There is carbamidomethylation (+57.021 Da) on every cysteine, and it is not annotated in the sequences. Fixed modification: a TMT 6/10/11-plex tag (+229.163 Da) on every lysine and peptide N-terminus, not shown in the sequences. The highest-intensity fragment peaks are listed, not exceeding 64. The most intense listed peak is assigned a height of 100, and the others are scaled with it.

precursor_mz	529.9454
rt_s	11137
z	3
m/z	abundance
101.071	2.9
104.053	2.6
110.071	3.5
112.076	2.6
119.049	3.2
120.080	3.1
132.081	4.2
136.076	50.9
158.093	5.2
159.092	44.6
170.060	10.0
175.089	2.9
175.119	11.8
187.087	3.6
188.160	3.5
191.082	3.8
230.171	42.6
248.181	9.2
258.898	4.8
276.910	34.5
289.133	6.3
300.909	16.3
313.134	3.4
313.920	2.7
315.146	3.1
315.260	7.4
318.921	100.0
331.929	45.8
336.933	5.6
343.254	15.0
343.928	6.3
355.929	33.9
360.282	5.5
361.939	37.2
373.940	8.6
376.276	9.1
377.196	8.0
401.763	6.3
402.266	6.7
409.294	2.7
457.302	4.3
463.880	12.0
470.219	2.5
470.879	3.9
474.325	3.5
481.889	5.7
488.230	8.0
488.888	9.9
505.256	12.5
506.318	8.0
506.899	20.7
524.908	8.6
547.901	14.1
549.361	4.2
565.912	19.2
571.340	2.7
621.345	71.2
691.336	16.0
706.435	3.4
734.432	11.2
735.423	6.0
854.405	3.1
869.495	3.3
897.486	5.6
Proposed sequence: LYDLYWQAMR
Est. probability: 99%
Mods: only the fixed ones; Chemical formula: C72[13C]4H111N16[15N]O18S; Calculated monoisotopic mass: 1586.8118 Da; Mass error: +1.6 ppm; Bonds covered: 8 of 9; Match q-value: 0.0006; From protein: Myb-binding protein 1A (Mybbp1a, Q7TPV4); Order not shown by the fragments: A8-M9
Explained peaks: [(101.071, "Q immonium"), (104.053, "M immonium"), (136.076, "Y immonium"), (158.093, "y1-NH3"), (159.092, "W immonium"), (175.119, "y1"), (230.171, "whole tag"), (289.133, "y2-NH3"), (315.260, "a1"), (343.254, "b1"), (377.196, "y3"), (488.230, "y4-NH3"), (505.256, "y4"), (506.318, "b2"), (621.345, "b3"), (691.336, "y5"), (706.435, "a4"), (734.432, "b4"), (854.405, "y6"), (869.495, "a5"), (897.486, "b5")]

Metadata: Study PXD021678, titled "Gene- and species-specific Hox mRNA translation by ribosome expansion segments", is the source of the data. Sample source (organism): Mus musculus. Recorded for this sample: strain: C3H/10T1/2; material: cell lysate; extract: 4xS1m aptamer RNA pulldown, RNase A eluate. Proteins were cut into peptides with trypsin. Instrument used: LTQ Orbitrap Elite. Fragmentation used: HCD.